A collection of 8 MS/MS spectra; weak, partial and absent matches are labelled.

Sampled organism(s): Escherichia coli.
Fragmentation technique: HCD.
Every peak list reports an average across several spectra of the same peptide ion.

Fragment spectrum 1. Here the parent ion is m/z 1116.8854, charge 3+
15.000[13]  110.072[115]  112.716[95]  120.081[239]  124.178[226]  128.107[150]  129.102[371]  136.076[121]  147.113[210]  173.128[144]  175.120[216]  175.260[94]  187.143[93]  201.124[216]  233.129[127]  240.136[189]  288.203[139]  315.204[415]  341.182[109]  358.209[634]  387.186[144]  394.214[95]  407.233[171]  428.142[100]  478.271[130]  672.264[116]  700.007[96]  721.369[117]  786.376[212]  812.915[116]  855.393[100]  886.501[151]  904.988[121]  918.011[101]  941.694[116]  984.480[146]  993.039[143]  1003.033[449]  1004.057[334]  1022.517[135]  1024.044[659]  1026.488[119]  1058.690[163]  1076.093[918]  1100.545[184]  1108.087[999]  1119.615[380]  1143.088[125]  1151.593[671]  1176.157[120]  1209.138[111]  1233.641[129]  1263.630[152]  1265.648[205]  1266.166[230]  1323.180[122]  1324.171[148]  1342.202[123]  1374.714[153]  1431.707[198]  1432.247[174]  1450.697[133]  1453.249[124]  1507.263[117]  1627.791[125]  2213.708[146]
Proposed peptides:
1) VTGETN[+0.9840]TDDLSPAPDAWSRPDIPLHALAM[+15.9949]LK | very likely, 90%
Formula: C146H230N38O50S; Monoisotopic mass: 3347.6344 Da; Organism: Escherichia coli
Peak identities: 110.072 (imm(H)); 129.102 (y(1)-H2O); 147.113 (y(1)); 173.128 (a(2)); 201.124 (b(2)); 240.136 (b(3)-H2O); 387.186 (b(4)); 407.233 (y(3)); 478.271 (y(4)); 918.011 (y(16)(2+)); 1024.044 (y(18)(2+)); 1076.093 (y(20)-CH4SO(2+)); 1108.087 (y(20)(2+)); 1119.615 (y(21)-CH4SO(2+)); 1143.088 (y(21)-NH3(2+)); 1151.593 (y(21)(2+)); 1265.648 (y(23)(2+)); 1266.166 (y(23)(2+) isotope); 1323.180 (y(24)(2+))

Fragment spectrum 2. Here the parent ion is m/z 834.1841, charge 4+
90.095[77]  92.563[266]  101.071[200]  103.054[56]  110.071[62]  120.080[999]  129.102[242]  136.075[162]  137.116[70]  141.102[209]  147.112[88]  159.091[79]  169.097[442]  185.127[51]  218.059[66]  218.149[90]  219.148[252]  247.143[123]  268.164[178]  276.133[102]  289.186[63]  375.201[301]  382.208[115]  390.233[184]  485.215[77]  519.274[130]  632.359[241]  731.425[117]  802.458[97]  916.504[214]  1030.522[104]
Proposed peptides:
1) VFQVAKENNFALPAVNCVGTDSINAVLETAAK | very likely, 90%
Formula: C147H237N39O47S; Monoisotopic mass: 3332.7075 Da; Organism: Escherichia coli
Peak identities: 101.071 (imm(Q)); 120.080 (imm(F)); 129.102 (y(1)-H2O); 141.102 (int PA-CO); 147.112 (y(1)); 169.097 (int PA); 185.127 (int AL); 218.059 (int NC); 218.149 (y(2)); 219.148 (a(2)); 247.143 (b(2)); 268.164 (int PAV); 276.133 (int FQ); 289.186 (y(3)); 375.201 (b(3)); 382.208 (int PAVN); 390.233 (y(4)); 485.215 (int PAVNC); 519.274 (y(5)); 632.359 (y(6)); 731.425 (y(7)); 1030.522 (b(9))

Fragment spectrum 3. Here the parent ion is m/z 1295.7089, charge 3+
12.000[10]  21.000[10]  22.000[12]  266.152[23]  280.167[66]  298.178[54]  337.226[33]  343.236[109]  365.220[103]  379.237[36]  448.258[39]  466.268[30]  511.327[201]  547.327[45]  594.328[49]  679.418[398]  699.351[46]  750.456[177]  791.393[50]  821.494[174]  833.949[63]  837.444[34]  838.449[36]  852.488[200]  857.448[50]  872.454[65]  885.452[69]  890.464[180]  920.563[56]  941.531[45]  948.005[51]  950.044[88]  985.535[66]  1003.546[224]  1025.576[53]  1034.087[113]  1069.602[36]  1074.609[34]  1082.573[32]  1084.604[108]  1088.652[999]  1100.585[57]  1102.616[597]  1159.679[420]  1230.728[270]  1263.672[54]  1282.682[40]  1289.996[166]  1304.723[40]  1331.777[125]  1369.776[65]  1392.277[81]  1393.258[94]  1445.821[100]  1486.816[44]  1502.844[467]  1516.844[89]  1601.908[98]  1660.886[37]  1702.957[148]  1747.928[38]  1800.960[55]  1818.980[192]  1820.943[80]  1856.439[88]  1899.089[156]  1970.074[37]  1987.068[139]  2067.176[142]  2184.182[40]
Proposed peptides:
1) VKTNSSSSVLVGPLFGSSAPAPVTVGNTAAPAVAAPAPAPVK | near certain, 99%
Formula: C174H286N46O54; Monoisotopic mass: 3884.1048 Da; Organism: Escherichia coli
Peak identities: 266.152 (int PAP); 280.167 (int PVT-H2O); 298.178 (int PVT); 343.236 (y(3)); 365.220 (int PAPV); 466.268 (int PAPVT); 511.327 (y(5)); 679.418 (y(7)); 750.456 (y(8)); 791.393 (b(8)); 821.494 (y(9)); 872.454 (b(9)-H2O); 890.464 (b(9)); 920.563 (y(10)); 941.531 (y(21)-NH3(2+)); 950.044 (y(21)(2+)); 1003.546 (b(10)); 1025.576 (y(23)-NH3(2+)); 1034.087 (y(23)(2+)); 1069.602 (y(24)(2+)); 1074.609 (a(11)); 1084.604 (b(11)-H2O); 1088.652 (y(12)); 1102.616 (b(11)); 1230.728 (y(14)); 1331.777 (y(15)); 1369.776 (b(14)); 1392.277 (y(31)(2+)); 1445.821 (y(16)); 1502.844 (y(17)); 1516.844 (b(15)); 1601.908 (y(18)); 1660.886 (b(17)); 1702.957 (y(19)); 1747.928 (b(18)); 1800.960 (b(19)-H2O); 1818.980 (b(19)); 1899.089 (y(21)); 1987.068 (b(21)); 2067.176 (y(23))

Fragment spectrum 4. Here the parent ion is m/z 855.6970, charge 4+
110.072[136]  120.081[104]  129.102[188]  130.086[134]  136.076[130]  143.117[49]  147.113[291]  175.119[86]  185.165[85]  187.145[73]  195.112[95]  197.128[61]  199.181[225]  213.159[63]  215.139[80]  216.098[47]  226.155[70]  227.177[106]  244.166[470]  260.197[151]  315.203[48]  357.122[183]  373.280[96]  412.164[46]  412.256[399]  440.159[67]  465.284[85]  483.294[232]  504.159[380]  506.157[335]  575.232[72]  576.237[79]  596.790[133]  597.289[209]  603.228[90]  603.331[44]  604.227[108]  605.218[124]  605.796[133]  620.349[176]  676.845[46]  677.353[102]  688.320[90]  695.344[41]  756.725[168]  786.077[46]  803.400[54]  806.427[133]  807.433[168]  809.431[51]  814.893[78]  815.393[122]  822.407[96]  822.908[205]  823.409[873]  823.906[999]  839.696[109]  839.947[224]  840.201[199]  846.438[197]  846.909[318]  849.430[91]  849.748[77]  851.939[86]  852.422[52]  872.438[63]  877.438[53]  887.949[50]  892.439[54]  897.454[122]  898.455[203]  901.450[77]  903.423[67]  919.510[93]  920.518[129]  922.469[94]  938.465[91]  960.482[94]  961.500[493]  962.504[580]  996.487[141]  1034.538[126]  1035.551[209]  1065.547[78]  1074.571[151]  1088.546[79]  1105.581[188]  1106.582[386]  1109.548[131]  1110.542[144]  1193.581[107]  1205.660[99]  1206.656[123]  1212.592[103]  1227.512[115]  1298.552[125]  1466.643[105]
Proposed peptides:
1) VIESLIHSGEPLGLEAGSKAELM[+15.9949]AVLAHAGM[+15.9949]TR | very likely, 90%
Formula: C147H247N41O48S2; Monoisotopic mass: 3418.7589 Da; Organism: Escherichia coli
Peak identities: 110.072 (imm(H)); 175.119 (y(1)); 185.165 (a(2)); 213.159 (b(2)); 688.320 (y(6)); 839.696 (precursor-CH4SO(4+)); 839.947 (precursor-CH4SO(4+) isotope); 840.201 (precursor-CH4SO(4+) 2nd isotope); 872.438 (y(8)); 887.949 (y(17)(2+)); 922.469 (y(27)(3+)); 1065.547 (b(10))

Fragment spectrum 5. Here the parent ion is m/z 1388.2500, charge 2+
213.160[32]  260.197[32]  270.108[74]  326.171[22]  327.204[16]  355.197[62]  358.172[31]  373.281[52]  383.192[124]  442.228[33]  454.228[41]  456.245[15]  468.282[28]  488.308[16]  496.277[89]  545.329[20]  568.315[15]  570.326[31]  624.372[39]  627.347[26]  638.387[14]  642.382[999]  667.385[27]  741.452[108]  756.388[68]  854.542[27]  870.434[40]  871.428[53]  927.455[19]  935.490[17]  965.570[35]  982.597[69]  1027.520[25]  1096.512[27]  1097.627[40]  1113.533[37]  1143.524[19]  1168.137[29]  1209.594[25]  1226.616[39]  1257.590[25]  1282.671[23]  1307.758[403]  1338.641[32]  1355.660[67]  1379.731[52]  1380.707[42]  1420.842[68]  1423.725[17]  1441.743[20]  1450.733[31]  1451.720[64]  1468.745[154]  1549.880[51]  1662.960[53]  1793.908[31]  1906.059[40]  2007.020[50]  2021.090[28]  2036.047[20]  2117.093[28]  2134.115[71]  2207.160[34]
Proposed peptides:
1) VINDKGENGWLEIPIDQLVPGDIIK | near certain, 99%
Formula: C126H203N31O39; Monoisotopic mass: 2774.4854 Da; Organism: Escherichia coli
Peak identities: 213.160 (b(2)); 260.197 (y(2)); 270.108 (int PGD); 326.171 (int PID); 327.204 (b(3)); 358.172 (int NDK); 373.281 (y(3)); 383.192 (int PGDI); 442.228 (b(4)); 454.228 (int PIDQ); 456.245 (int DQLV); 488.308 (y(4)); 496.277 (int PGDII); 545.329 (y(5)); 570.326 (b(5)); 624.372 (y(6)-H2O); 627.347 (b(6)); 642.382 (y(6)); 741.452 (y(7)); 756.388 (b(7)); 854.542 (y(8)); 870.434 (b(8)); 927.455 (b(9)); 965.570 (y(9)-NH3); 982.597 (y(9)); 1096.512 (b(10)-NH3); 1097.627 (y(10)); 1113.533 (b(10)); 1209.594 (b(11)-NH3); 1226.616 (b(11)); 1307.758 (y(12)); 1338.641 (b(12)-NH3); 1355.660 (b(12)); 1379.731 (precursor-NH3(2+)); 1420.842 (y(13)); 1450.733 (b(13)-H2O); 1451.720 (b(13)-NH3); 1468.745 (b(13)); 1549.880 (y(14)); 1662.960 (y(15)); 1793.908 (b(16)); 1906.059 (y(17)); 2117.093 (b(19)-NH3); 2134.115 (b(19))

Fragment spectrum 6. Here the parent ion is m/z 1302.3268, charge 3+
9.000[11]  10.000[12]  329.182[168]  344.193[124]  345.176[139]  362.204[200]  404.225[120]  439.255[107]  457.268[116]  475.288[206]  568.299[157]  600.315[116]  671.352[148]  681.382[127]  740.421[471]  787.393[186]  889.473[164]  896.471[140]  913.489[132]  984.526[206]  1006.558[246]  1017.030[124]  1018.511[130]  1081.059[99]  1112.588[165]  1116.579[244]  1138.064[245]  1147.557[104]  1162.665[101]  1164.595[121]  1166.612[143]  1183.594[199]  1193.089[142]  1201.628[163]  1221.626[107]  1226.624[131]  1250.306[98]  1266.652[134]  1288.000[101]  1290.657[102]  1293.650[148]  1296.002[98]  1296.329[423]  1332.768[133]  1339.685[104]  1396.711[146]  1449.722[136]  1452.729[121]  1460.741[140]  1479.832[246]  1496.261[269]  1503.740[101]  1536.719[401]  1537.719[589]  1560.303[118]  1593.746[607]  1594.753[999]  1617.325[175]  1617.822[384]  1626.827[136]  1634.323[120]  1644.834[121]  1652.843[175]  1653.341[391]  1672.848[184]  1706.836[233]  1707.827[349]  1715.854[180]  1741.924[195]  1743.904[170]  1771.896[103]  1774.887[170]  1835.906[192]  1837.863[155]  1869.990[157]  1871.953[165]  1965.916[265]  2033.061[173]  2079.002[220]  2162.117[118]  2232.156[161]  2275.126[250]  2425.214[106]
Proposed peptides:
1) VGSLGWAN[+0.9840]KAQNFEAVAQYQFDFGLRPSLAYLQSK | likely, 75%
2) VGSLGWANKAQN[+0.9840]FEAVAQYQFDFGLRPSLAYLQSK | long shot, 20%
Organism: Escherichia coli
Peak identities (top candidate): 329.182 (int LQS); 344.193 (y(3)-H2O); 345.176 (y(3)-NH3); 362.204 (y(3)); 475.288 (y(4)); 600.315 (b(6)); 671.352 (b(7)); 740.421 (y(13)(2+)); 896.471 (b(9)-H2O); 1006.558 (y(9)); 1017.030 (y(17)(2+)); 1018.511 (b(19)(2+)); 1081.059 (y(18)(2+)); 1116.579 (y(19)(2+)); 1147.557 (b(21)-NH3(2+)); 1162.665 (y(10)); 1201.628 (y(21)(2+)); 1250.306 (y(33)(3+)); 1296.329 (precursor-H2O(3+)); 1332.768 (y(12)); 1339.685 (y(23)(2+)); 1396.711 (y(24)(2+)); 1460.741 (y(25)(2+)); 1479.832 (y(13)); 1496.261 (y(26)(2+)); 1503.740 (b(14)); 1560.303 (y(27)(2+)); 1617.822 (y(28)(2+)); 1634.323 (b(30)(2+)); 1644.834 (y(29)-NH3(2+)); 1653.341 (y(29)(2+)); 1706.836 (b(31)-H2O(2+)); 1715.854 (b(31)(2+)); 1741.924 (y(15)); 1774.887 (y(31)(2+)); 1869.990 (y(16)); 2033.061 (y(17)); 2232.156 (y(19))

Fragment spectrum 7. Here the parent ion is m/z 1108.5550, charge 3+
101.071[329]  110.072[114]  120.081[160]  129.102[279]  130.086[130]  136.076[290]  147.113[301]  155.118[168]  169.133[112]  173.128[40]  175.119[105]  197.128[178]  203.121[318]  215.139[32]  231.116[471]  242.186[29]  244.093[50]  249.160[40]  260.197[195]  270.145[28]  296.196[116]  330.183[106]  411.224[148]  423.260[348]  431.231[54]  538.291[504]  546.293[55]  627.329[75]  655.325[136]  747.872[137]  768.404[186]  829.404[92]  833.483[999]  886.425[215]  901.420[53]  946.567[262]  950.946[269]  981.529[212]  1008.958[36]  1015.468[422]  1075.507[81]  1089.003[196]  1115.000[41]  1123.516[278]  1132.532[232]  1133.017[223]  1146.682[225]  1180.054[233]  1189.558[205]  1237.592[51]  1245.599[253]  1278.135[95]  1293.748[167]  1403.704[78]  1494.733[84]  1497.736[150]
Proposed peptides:
1) VMVTSHLGRPTEGEYN[+0.9840]EEFSLLPVVN[+0.9840]YLK | near certain, 99%
Formula: C150H231N35O48S; Monoisotopic mass: 3322.6431 Da; Organism: Escherichia coli
Peak identities: 110.072 (imm(H)); 120.081 (imm(F)); 129.102 (y(1)-H2O); 130.086 (y(1)-NH3); 136.076 (imm(Y)); 147.113 (y(1)); 169.133 (int PV-CO); 197.128 (int PV); 203.121 (a(2)); 231.116 (b(2)); 242.186 (y(2)-H2O); 260.197 (y(2)); 296.196 (int PVV); 330.183 (b(3)); 411.224 (int PVVN[+0.9840]); 423.260 (y(3)); 431.231 (b(4)); 538.291 (y(4)); 627.329 (a(6)); 655.325 (b(6)); 747.872 (b(14)(2+)); 768.404 (b(7)); 829.404 (b(15)(2+)); 833.483 (y(7)); 946.567 (y(8)); 981.529 (b(9)); 1133.017 (b(20)(2+)); 1146.682 (y(10)); 1189.558 (b(21)(2+)); 1237.592 (b(22)-NH3(2+)); 1293.748 (y(11)); 1403.704 (y(24)(2+)); 1494.733 (b(14)); 1497.736 (y(26)(2+))

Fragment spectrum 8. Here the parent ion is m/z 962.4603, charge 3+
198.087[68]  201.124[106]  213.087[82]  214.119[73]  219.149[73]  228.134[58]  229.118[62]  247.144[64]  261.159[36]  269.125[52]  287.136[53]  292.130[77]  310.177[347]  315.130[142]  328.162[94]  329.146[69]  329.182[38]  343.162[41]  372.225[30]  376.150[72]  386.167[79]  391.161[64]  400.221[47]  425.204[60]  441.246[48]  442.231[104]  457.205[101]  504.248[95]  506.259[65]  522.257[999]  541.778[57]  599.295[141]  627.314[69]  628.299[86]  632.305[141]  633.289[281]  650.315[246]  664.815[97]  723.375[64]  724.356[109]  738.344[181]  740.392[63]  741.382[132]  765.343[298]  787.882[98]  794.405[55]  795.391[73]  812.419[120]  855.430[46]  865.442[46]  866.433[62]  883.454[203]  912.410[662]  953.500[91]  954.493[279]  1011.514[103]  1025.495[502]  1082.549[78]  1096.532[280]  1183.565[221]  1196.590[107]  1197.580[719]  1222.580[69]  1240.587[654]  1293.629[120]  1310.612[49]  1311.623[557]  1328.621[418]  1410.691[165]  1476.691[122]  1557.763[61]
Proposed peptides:
1) VNN[+0.9840]IGEIAAAGADMFVAGSAIFDQPDYK | likely, 70%
2) VN[+0.9840]NIGEIAAAGADMFVAGSAIFDQPDYK | long shot, 25%
Organism: Escherichia coli
Peak identities (top candidate): 201.124 (int N[+0.9840]I-CO); 213.087 (int PD); 214.119 (b(2)); 219.149 (int FV-CO); 228.134 (int VAG); 229.118 (int N[+0.9840]I); 247.144 (int FV); 261.159 (int IF); 287.136 (int AGSA); 310.177 (y(2)); 315.130 (int AGAD); 329.146 (b(3)); 329.182 (int GSAI); 343.162 (int NN[+0.9840]I); 376.150 (int PDY); 391.161 (int FDQ); 425.204 (y(3)); 442.231 (b(4)); 504.248 (y(4)-H2O); 522.257 (y(4)); 628.299 (b(6)); 632.305 (y(5)-H2O); 633.289 (y(5)-NH3); 650.315 (y(5)); 723.375 (b(7)-H2O); 724.356 (b(7)-NH3); 741.382 (b(7)); 765.343 (y(6)); 794.405 (b(8)-H2O); 795.391 (b(8)-NH3); 812.419 (b(8)); 865.442 (b(9)-H2O); 866.433 (b(9)-NH3); 883.454 (b(9)); 912.410 (y(7)); 954.493 (b(10)); 1011.514 (b(11)); 1025.495 (y(8)); 1082.549 (b(12)); 1096.532 (y(9)); 1183.565 (y(10)); 1197.580 (b(13)); 1222.580 (y(24)(2+)); 1240.587 (y(11)); 1310.612 (b(14)-H2O); 1311.623 (y(12)); 1328.621 (b(14)); 1410.691 (y(13)); 1557.763 (y(14))